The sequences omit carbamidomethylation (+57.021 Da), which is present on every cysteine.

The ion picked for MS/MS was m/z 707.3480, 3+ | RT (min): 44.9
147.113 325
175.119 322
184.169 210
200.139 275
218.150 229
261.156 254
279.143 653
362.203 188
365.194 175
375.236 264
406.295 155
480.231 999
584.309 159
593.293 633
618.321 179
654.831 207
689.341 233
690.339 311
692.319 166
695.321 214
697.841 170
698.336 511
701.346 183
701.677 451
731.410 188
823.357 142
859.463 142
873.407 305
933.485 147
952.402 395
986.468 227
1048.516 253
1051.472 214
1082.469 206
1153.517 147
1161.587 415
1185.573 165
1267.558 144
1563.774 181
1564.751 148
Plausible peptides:
- RREDSLSDSSQQLQDSLR (90%)
Theoretical neutral mass: 2119.0254 Da; Precursor error: -1.5 ppm; Explained intensity: 41%; Bond coverage: 7 of 17; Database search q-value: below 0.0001; From protein: ELKS/Rab6-interacting/CAST family member 1 (Erc1, Q99MI1); Position in protein: 820-837; Protein's organism: Mus musculus
Marked peaks:
* 175.119 = y1
* 279.143 = b4 2+
* 375.236 = y3
* 480.231 = b8 2+
* 618.321 = y5
* 695.321 = b12 2+
* 701.346 = precursor-H2O 3+
* 701.677 = precursor-NH3 3+
* 731.410 = y6
* 859.463 = y7
* 873.407 = b15 2+
* 1161.587 = y10
* 1563.774 = y14
Probable second peptide in the scan: RCEFVMEVTNK (2+), giving y1 147.113, y2 261.156, y3 362.203, b5 692.319, b6 823.357, b7 952.402, b8 1051.472

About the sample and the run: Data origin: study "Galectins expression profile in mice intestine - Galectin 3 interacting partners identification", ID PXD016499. The sample originates from Mus musculus. The sample: strain: C57BL/6; material: jejunum enterocytes. Proteins were cut into peptides with trypsin. The technique used to fragment the peptides was HCD.